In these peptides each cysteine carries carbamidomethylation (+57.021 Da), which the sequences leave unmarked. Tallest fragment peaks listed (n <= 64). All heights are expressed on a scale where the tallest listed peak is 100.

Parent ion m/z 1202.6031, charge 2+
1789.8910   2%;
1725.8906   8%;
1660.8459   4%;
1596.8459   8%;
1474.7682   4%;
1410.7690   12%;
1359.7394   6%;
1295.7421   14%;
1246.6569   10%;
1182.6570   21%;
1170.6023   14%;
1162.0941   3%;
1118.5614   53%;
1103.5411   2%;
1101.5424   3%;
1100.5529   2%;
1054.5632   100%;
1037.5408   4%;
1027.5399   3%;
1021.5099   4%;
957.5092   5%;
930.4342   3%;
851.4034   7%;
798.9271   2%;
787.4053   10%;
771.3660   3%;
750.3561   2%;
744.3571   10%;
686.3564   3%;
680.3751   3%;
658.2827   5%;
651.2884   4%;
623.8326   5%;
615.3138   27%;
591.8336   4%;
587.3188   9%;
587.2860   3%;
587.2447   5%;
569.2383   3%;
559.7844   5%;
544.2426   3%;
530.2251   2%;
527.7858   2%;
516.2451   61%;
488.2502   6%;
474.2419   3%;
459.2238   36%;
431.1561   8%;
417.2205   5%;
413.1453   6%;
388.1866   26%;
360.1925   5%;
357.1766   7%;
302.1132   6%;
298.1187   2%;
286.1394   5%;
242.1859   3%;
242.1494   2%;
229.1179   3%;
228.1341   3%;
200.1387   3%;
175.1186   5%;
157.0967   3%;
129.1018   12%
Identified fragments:
1054.5632  y11-CH4SO
516.2451  b5
1118.5614  y11
459.2238  b4
615.3138  b6
388.1866  b3
1182.6570  y12-CH4SO
1295.7421  y13-CH4SO
1170.6023  precursor-CH4SO²⁺
129.1018  int. GV-CO
1410.7690  y14-CH4SO
1246.6569  y12
787.4053  y8-CH4SO
744.3571  b7
587.3188  a6
1596.8459  y15-CH4SO
1725.8906  y16-CH4SO
431.1561  int. EWD
851.4034  y8
357.1766  int. AGVE
488.2502  a5
1359.7394  y13
413.1453  int. EWD-H2O
302.1132  int. WD
957.5092  y10-CH4SO
417.2205  y4
623.8326  y12²⁺
559.7844  y11²⁺
286.1394  int. GVE
175.1186  y1
651.2884  y6
1474.7682  y14
591.8336  y12-CH4SO²⁺
1660.8459  y15
1021.5099  y10
930.4342  b8
242.1859  int. IK
229.1179  int. VE
1101.5424  y11-NH3
157.0967  int. GV
680.3751  y13²⁺
686.3564  y7-CH4SO
544.2426  int. EWDI
587.2860  y6-CH4SO
228.1341  int. AGV
527.7858  y11-CH4SO²⁺
1100.5529  y11-H2O
530.2251  int. VEWD
242.1494  int. LAG
750.3561  y7
1789.8910  y16
Match: [-18.0106]-EYLAGVEWDIKPGITVSM[+15.9949]GGQR 75%
Neutral mass: 2403.192 Da

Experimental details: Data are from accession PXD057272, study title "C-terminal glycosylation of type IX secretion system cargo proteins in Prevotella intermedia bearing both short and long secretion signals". Organism: Prevotella intermedia ATCC 25611 = DSM 20706. Recorded for this sample: strain: ATCC 25611; medium: brain-heart infusion and tryptic soy broth with hemin, vitamin K and cysteine; time: 24 h growth. Cleaved with trypsin. MS/MS acquired on Orbitrap Fusion Lumos.